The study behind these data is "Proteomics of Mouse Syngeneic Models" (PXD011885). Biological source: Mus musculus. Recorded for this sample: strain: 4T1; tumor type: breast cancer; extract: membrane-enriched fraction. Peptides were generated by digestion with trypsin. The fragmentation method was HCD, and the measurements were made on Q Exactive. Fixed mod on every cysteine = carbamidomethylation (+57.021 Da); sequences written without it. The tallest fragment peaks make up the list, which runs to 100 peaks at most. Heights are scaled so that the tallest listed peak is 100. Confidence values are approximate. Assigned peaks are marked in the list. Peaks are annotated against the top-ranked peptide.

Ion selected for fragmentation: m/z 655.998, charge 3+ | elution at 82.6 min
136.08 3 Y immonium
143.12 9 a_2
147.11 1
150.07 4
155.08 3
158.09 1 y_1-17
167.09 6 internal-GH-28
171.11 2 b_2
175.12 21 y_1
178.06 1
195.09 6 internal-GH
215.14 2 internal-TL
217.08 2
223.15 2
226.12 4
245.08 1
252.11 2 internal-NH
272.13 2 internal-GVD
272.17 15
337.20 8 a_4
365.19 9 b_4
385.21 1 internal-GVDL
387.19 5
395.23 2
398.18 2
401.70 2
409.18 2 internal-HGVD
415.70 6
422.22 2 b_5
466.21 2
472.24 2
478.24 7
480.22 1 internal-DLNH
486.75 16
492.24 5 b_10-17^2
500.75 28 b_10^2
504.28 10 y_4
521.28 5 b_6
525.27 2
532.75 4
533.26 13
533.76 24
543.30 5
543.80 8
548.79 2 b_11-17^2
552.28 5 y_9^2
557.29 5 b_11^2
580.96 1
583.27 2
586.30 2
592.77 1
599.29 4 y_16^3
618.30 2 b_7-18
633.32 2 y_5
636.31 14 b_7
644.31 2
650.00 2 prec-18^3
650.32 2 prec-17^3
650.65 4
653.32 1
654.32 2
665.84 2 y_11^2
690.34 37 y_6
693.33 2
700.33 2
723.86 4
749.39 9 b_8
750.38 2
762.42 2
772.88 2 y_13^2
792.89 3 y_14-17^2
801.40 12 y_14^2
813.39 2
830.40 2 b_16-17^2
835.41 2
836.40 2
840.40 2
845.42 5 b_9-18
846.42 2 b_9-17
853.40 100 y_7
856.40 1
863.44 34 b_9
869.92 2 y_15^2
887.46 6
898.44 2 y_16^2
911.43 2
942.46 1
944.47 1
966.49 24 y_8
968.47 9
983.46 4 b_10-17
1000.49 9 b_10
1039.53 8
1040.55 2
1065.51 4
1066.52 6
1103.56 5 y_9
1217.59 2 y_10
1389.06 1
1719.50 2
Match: GLGHGVDLNHIYGETLDR
Conf.: near certain, 99%
Molecular formula: C85H132N26O28
Monoisotopic mass: 1964.9704 Da
Explained intensity: 66%
Bond coverage: 14 of 17
Protein: Prostaglandin G/H synthase 2 (Ptgs2, Q05769)
Position in protein: 209-226
Organism: Mus musculus